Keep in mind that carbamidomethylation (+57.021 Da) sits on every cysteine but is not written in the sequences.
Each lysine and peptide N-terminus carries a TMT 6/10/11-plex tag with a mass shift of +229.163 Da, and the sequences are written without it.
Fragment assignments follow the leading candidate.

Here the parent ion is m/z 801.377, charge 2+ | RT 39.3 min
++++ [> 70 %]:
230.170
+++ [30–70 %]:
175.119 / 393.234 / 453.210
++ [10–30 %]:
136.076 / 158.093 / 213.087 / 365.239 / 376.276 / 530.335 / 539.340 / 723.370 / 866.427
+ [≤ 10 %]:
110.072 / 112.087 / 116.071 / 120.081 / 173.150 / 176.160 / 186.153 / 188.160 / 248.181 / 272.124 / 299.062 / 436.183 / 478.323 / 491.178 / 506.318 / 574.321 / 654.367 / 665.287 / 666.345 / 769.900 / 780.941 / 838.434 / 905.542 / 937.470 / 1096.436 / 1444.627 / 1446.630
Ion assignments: 112.087 imm(R-NH3) | 136.076 imm(Y) | 158.093 y1-NH3+ | 175.119 y1+ | 213.087 int PD | 230.170 tag ion | 272.124 int GE[+14.0157]A | 365.239 a1+ | 393.234 b1+ | 436.183 y3-NH3+ | 453.210 y3+ | 478.323 a2+ | 491.178 int PDYD | 506.318 b2+ | 665.287 y5+ | 666.345 b3+ | 723.370 b4+ | 838.434 a5+ | 866.427 b5+ | 937.470 b6+ | 1096.436 y9+
Putative peptide: YICGE[+14.0157]APDYDR (prob. 90%)
Modified residues: methylation on E5
Elemental formula: C67[13C]4H105N16[15N]O23S
Calculated mass: 1600.7394 Da
Intensity explained: 68%
Cleavages seen: 8 of 10
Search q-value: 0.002
Protein's organism: Mus musculus
Neutral mass: 1600.739 Da
Order not fixed by the main ion series: P7-D8, Y9-D10

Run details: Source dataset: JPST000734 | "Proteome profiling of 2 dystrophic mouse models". The sample is from Mus musculus. Conditions of this sample: strain: C57BL/6 background; material: tibialis anterior muscle; health: mixed: healthy and Duchenne muscular dystrophy models; time: 16 weeks of age; multiplexed genotypes: wild type, mdx, mdx52 (3 mice each); fraction: IEF fraction 32. Digest: trypsin. For these measurements the instrument was Q Exactive and fragmentation was done by HCD.